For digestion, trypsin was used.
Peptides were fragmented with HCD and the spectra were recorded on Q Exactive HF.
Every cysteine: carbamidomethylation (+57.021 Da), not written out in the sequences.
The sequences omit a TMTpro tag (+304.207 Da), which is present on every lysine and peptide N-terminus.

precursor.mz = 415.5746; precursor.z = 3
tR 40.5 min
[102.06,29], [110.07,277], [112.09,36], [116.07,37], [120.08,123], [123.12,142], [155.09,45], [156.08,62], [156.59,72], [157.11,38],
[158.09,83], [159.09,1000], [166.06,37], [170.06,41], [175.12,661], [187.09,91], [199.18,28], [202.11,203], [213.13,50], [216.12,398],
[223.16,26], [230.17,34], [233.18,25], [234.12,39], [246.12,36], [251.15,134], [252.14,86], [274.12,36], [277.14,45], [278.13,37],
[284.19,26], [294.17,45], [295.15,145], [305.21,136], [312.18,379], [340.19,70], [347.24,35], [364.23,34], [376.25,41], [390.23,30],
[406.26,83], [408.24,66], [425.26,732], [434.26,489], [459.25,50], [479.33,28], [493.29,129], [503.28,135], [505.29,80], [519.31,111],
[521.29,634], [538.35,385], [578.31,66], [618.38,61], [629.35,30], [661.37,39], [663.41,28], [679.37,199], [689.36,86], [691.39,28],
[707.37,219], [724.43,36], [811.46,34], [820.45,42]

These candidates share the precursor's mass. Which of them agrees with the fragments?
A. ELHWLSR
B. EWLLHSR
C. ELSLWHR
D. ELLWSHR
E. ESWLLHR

E, namely ESWLLHR. b and y ions matched: 3 for A, 3 for B, 5 for C, 5 for D and 12 for E.

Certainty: high, 99%
Fragment annotation:
ion	m/z
Imm-W	159.09
y3	425.26
y1	175.12
b2	521.29
b1	434.26
y4	538.35
y2	312.18
Imm-H	110.07
b3	707.37
a3	679.37
y2-NH3	295.15
cleaved tag	305.21
b2-H2O	503.28
internal-LH	251.15
a2	493.29
b3-H2O	689.36
a1	406.26
y1-NH3	158.09
y2++	156.59
y3-NH3	408.24
y3++	213.13
y2-H2O	294.17
b4	820.45
y1-H2O	157.11
Imm-R-NH3	112.09
internal-SW	274.12
internal-SW-CO	246.12
y5	724.43
y6	811.46
internal-LLH	364.23
Imm-E	102.06
internal-LH-CO	223.16